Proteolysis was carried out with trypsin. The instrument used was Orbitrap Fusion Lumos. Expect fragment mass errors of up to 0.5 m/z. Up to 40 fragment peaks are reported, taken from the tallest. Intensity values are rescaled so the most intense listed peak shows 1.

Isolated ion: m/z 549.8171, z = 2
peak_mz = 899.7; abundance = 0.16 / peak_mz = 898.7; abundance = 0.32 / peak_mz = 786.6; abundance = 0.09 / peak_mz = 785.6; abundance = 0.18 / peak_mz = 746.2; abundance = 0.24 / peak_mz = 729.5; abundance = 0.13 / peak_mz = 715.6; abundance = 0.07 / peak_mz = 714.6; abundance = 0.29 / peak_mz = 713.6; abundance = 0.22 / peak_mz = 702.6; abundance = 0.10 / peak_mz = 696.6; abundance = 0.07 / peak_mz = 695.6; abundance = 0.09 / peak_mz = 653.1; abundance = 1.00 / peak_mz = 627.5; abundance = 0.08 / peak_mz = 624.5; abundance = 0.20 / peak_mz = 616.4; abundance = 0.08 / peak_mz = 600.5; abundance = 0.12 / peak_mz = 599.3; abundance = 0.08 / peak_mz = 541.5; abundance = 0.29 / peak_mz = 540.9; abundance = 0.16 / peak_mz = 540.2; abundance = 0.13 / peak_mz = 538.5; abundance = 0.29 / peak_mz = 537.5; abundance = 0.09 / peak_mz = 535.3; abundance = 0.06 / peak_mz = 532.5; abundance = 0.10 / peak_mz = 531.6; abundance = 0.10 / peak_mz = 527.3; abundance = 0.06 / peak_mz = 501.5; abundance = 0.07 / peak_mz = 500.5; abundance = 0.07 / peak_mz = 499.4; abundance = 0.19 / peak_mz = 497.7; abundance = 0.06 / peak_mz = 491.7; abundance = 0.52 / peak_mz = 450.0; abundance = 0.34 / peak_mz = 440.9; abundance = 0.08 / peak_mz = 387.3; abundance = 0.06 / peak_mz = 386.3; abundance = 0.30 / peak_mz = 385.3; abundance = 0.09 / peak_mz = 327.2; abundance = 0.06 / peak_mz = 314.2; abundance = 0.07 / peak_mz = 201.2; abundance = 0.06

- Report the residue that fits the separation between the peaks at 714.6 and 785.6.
  Gap 71.0: alanine (A), residue mass 71.0.

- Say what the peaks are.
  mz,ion
386.3,y3 +PNR
499.4,y4 +L
627.5,y5 +Q
714.6,y6 +S
785.6,y7 +A
898.7,y8 +L
450.0,y8++
201.2,b2 +TV
385.3,b4 +LA
600.5,b6 +SQ
713.6,b7 +L
440.9,y8-H2O++
695.6,b7-H2O
540.9,prec-H2O++
387.3,y3 iso1
500.5,y4 iso1
715.6,y6 iso1
786.6,y7 iso1
899.7,y8 iso1

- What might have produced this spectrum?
  TVLASQLPNR
Match probability: 99%

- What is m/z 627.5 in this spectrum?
  The peak at m/z 627.5 comes from y5, that is, the last 5 residues (QLPNR), charge 1+.